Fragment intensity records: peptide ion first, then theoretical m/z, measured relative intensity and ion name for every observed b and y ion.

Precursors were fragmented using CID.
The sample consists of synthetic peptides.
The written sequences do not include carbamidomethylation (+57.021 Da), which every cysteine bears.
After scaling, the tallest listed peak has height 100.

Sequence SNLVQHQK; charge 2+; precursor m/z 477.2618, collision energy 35
807.4108:12 b7+
752.4413:54 y6+
679.3522:10 b6+
639.3573:100 y5+
542.2933:48 b5+
540.2889:74 y4+
414.2347:45 b4+
412.2303:61 y3+
376.7243:83 y6++
320.1823:7 y5++
315.1663:50 b3+
275.1714:20 y2+
202.0822:65 b2+

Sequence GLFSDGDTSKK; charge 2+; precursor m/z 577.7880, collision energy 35
1008.4633:4 b10+
984.4633:26 y9+
880.3683:1 b9+
837.3948:54 y8+
793.3363:2 b8+
750.3629:22 y7+
692.2886:6 b7+
635.3359:34 y6+
549.2773:4 y10++
520.2402:7 b5+
504.7353:1 b10++
492.7353:100 y9++
463.2875:17 y4+
419.2010:5 y8++
405.2133:3 b4+
375.6851:2 y7++
362.2398:2 y3+
318.1812:9 b3+
318.1716:9 y6++
275.2078:1 y2+
171.1128:1 b2+

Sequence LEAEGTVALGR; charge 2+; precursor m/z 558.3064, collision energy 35
1002.5214:2 y10+
941.4938:2 b10+
884.4724:10 b9+
873.4789:100 y9+
802.4418:25 y8+
771.3883:7 b8+
700.3512:13 b7+
673.3992:53 y7+
616.3777:12 y6+
601.2828:5 b6+
515.3300:20 y5+
501.7644:3 y10++
500.2351:4 b5+
443.2137:19 b4+
437.2431:9 y9++
416.2616:35 y4+
401.7245:1 y8++
345.2245:15 y3+
337.2032:1 y7++
314.1711:11 b3+
308.6925:1 y6++
258.1686:1 y5++
243.1339:36 b2+
232.1404:15 y2+
175.1190:1 y1+

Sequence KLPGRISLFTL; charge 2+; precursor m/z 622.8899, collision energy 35
1116.6776:12 y10+
1113.6779:1 b10+
1012.6302:5 b9+
1003.5935:100 y9+
906.5407:2 y8+
865.5618:6 b8+
849.5193:1 y7+
752.4777:1 b7+
693.4182:1 y6+
665.4457:2 b6+
580.3341:1 y5+
558.8424:18 y10++
557.3426:23 b10++
552.3616:1 b5+
506.8188:10 b9++
502.3004:34 y9++
493.3021:8 y4+
433.2845:1 b8++
425.2633:1 y7++
396.2605:1 b4+
380.2180:2 y3+
339.2391:1 b3+
333.2265:1 b6++
242.1863:8 b2+
233.1496:4 y2+

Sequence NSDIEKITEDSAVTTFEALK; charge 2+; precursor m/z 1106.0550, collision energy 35
1951.9131:1 b18+
1880.8760:6 b17+
1781.9167:6 y16+
1751.8334:1 b16+
1652.8741:17 y15+
1604.7650:2 b15+
1524.7792:46 y14+
1503.7173:4 b14+
1411.6951:100 y13+
1402.6697:23 b13+
1310.6475:28 y12+
1303.6012:6 b12+
1232.5641:4 b11+
1181.6049:32 y11+
1145.5321:21 b10+
1066.5779:49 y10+
1049.0336:3 y19++
1030.5051:36 b9+
1005.5175:14 y18++
979.5459:10 y9+
976.4602:10 b18++
948.0040:21 y17++
908.5088:16 y8+
901.4625:16 b8+
891.4620:11 y16++
876.4203:3 b16++
826.9407:11 y15++
809.4404:32 y7+
800.4149:29 b7+
752.3623:3 b14++
708.3926:16 y6+
706.3512:34 y13++
687.3308:7 b6+
652.3043:6 b12++
607.3450:6 y5+
591.3060:2 y11++
559.2358:17 b5+
460.2766:3 y4+
430.1932:5 b4+
331.2340:5 y3+
317.1092:1 b3+

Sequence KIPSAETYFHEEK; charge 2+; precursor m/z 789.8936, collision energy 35
1450.6849:1 y12+
1432.6743:1 b12+
1337.6008:34 y11+
1303.6317:5 b11+
1240.5481:2 y10+
1174.5891:2 b10+
1153.5160:2 y9+
1082.4789:4 y8+
1037.5303:2 b9+
953.4363:5 y7+
890.4618:1 b8+
852.3887:3 y6+
727.3985:2 b7+
725.8461:17 y12++
716.8408:5 b12++
689.3253:6 y5+
669.3041:100 y11++
652.3195:2 b11++
626.3508:3 b6+
620.7776:4 y10++
577.2617:1 y9++
542.2569:4 y4+
519.2687:1 b9++
497.3082:1 b5+
477.2218:1 y7++
445.7346:1 b8++
426.2711:1 b4+
405.1980:1 y3+
339.2391:1 b3+
276.1554:2 y2+
242.1863:1 b2+

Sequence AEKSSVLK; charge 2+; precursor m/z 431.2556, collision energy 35
790.4669:5 y7+
715.3985:42 b7+
661.4243:100 y6+
602.3144:22 b6+
533.3293:85 y5+
503.2460:4 b5+
446.2973:10 y4+
416.2140:8 b4+
395.7371:26 y7++
359.2653:8 y3+
358.2029:3 b7++
331.2158:52 y6++
329.1819:5 b3+
260.1969:14 y2+
252.1266:4 b5++
208.6106:1 b4++
201.0870:26 b2+
147.1128:23 y1+

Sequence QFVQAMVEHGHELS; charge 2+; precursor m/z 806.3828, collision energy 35
1483.6998:1 y13+
1393.6317:1 b12+
1336.6315:9 y12+
1264.5891:5 b11+
1237.5630:13 y11+
1127.5303:3 b10+
1109.5044:24 y10+
1070.5088:7 b9+
1038.4673:22 y9+
933.4499:6 b8+
907.4268:24 y8+
808.3584:1 y7+
753.8616:100 b13++
742.3536:8 y13++
705.3389:6 b6+
697.3195:51 b12++
679.3158:21 y6+
668.8193:9 y12++
632.7982:6 b11++
619.2852:7 y11++
574.2984:8 b5+
564.2687:1 b10++
555.2559:1 y10++
542.2569:11 y5+
519.7373:1 y9++
503.2613:3 b4+
485.2354:7 y4+
454.2170:1 y8++
404.6828:1 y7++
375.2027:10 b3+
348.1765:2 y3+
276.1343:4 b2+

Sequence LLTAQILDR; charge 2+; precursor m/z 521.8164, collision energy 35
929.5414:2 y8+
868.5139:4 b8+
816.4574:100 y7+
753.4869:12 b7+
715.4097:13 y6+
644.3726:18 y5+
640.4028:9 b6+
527.3188:1 b5+
516.3140:11 y4+
465.2744:3 y8++
408.7323:10 y7++
403.2299:14 y3+
399.2602:7 b4+
358.2085:1 y6++
328.2231:5 b3+
322.6899:1 y5++
290.1459:14 y2+
227.1754:22 b2+
175.1190:3 y1+

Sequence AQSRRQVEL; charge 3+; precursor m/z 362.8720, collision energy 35
727.3958:1 b6+
644.3726:1 y5+
599.3372:1 b5+
508.2858:4 y8++
478.2570:100 b8++
444.2565:30 y7++
443.2361:1 b4+
413.7357:11 b7++
364.2015:1 b6++
360.2129:1 y3+
322.6899:1 y5++
300.1722:1 b5++
287.1350:1 b3+
261.1445:1 y2+
222.1217:1 b4++
200.1030:3 b2+
132.1019:7 y1+

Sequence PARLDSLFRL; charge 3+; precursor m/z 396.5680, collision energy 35
1056.5948:1 b9+
900.4938:1 b8+
863.4985:1 y7+
753.4254:3 b7+
750.4145:1 y6+
640.3413:19 b6+
635.3875:40 y5+
553.3093:9 b5+
548.3555:14 y4+
545.8220:77 y9++
528.8011:4 b9++
510.3035:25 y8++
450.7505:1 b8++
438.2823:4 b4+
435.2714:98 y3+
432.2529:1 y7++
377.2163:22 b7++
375.7109:11 y6++
325.1983:9 b3+
320.6743:11 b6++
318.1974:10 y5++
288.2030:8 y2+
277.1583:100 b5++
274.6814:6 y4++
218.1394:4 y3++
169.0972:3 b2+
163.1028:1 b3++
144.6051:1 y2++
132.1019:3 y1+

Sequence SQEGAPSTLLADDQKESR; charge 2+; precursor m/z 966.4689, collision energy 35
1757.8188:2 b17+
1716.8398:2 y16+
1670.7867:5 b16+
1587.7972:3 y15+
1541.7441:1 b15+
1530.7759:1 y14+
1459.7388:83 y13+
1413.6492:1 b14+
1362.6859:6 y12+
1285.5907:14 b13+
1275.6539:14 y11+
1174.6062:17 y10+
1170.5637:8 b12+
1061.5222:36 y9+
1055.5367:2 b11+
984.4996:2 b10+
948.4381:100 y8+
879.4130:1 b17++
877.4010:25 y7+
871.4156:4 b9+
858.9236:29 y16++
794.4023:30 y15++
771.3757:1 b15++
762.3741:33 y6+
758.3315:2 b8+
730.3730:68 y13++
681.8466:4 y12++
657.2839:2 b7+
647.3471:25 y5+
638.3306:4 y11++
587.8068:2 y10++
570.2518:2 b6+
531.2647:1 y9++
519.2885:4 y4+
473.1991:6 b5+
402.1619:1 b4+
391.1936:5 y3+
345.1405:3 b3+